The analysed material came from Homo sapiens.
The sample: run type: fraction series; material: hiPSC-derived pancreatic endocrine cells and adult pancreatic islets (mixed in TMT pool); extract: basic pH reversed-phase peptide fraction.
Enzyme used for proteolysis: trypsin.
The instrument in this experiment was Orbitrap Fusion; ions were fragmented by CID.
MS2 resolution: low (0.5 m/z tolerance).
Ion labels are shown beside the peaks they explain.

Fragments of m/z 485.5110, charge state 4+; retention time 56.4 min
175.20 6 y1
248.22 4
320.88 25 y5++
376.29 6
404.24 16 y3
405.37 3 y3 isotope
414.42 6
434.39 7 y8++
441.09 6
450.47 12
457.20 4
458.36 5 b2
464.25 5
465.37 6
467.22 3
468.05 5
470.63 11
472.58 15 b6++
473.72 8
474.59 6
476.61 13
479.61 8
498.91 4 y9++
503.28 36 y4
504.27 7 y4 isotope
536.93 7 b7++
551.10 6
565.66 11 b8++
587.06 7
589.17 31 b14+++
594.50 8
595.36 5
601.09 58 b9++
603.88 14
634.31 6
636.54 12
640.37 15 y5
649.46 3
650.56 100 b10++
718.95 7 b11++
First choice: (tmt)-IDRLTDEGAVHVNDR
Confidence: firm, 99%
Next best: none close
Calculated monoisotopic mass: 1938.0122 Da
Backbone bonds with an ion: 9 of 14
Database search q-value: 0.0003
Organism: Homo sapiens
Observed mass: 1938.015 Da
Order not shown by the fragments: I1-D2, R3-D6, N13-D14